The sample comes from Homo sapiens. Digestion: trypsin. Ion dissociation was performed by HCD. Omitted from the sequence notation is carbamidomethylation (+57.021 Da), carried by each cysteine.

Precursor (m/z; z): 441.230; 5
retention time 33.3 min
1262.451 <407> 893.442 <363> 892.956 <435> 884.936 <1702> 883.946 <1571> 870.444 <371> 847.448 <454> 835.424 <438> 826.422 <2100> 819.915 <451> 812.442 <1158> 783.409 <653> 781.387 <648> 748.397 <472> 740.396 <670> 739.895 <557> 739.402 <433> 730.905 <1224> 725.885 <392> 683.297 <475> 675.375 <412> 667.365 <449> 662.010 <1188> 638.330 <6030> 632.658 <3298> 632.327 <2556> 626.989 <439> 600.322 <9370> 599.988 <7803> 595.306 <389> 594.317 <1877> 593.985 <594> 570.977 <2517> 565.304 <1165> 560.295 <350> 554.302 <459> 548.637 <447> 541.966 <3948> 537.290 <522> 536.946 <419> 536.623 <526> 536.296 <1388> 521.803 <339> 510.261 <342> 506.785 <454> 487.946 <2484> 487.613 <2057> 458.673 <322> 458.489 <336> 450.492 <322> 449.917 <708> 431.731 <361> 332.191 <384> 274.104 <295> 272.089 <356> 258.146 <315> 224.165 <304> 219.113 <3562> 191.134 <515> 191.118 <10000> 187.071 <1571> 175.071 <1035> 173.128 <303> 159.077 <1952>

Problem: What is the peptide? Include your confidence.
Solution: AFADSSYLLRHQRTHSGQK
Match probability: 99%

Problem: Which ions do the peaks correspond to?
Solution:
- a2, 191.118
- y15^3 M+1, 600.322
- y15^3, 599.988
- y16^3, 638.330
- y13^3, 541.966
- b2, 219.113
- y14^3, 570.977
- y12^3 M+1, 487.946
- y12^3, 487.613
- int(AD-CO), 159.077
- int(AD), 187.071
- b15-NH3^2, 883.946
- y17^3, 662.010
- y13^2, 812.442
- int(SS), 175.071
- y11^3, 449.917
- y14-NH3^2, 847.448
- b15^3, 595.306
- y3, 332.191
- y2-NH3, 258.146
- int(ADS), 274.104

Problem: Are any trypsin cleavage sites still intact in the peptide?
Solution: 2 (after R10 and R13).

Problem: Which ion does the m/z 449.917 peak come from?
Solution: The signal at m/z 449.917 corresponds to y11^3, namely the last 11 residues (LRHQRTHSGQK), charge 3+.